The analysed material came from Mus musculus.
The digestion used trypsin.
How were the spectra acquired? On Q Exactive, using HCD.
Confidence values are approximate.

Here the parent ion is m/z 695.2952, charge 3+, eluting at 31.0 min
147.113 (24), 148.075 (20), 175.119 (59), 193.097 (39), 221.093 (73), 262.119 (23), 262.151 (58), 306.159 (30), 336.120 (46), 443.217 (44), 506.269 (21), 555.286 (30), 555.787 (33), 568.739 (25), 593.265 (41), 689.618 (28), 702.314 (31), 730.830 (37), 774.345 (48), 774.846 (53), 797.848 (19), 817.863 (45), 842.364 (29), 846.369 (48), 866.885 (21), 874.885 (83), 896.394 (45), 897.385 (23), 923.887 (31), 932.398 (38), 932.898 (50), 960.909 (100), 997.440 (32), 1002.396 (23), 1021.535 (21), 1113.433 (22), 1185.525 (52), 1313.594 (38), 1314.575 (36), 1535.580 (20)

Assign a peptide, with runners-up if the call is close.
YGDGGSSFQSTTGHC(cam)VHMR (prob. 99%)

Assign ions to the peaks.
175.12 y1; 306.16 y2; 443.22 y3; 702.31 y5; 896.39 y7; 997.44 y8; 1185.53 y10; 593.27 y10++; 1313.59 y11; 730.83 y12++; 774.35 y13++; 817.86 y14++; 846.37 y15++; 874.89 y16++; 932.40 y17++; 960.91 y18++; 221.09 b2; 336.12 b3; 923.89 y17-NH3++; 193.10 a2; 689.62 precursor-NH3+++; 774.85 y13++ isotope; 932.90 y17++ isotope

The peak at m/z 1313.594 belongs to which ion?
The identity of the m/z 1313.594 peak is y11: the last 11 residues (QSTTGHCVHMR), charge 1+.

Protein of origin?
Heterogeneous nuclear ribonucleoprotein H2 (Hnrnph2, P70333), residues 276 to 294.

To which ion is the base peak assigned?
m/z 960.909 corresponds to y18++, i.e. the last 18 residues (GDGGSSFQSTTGHCVHMR), charge 2+.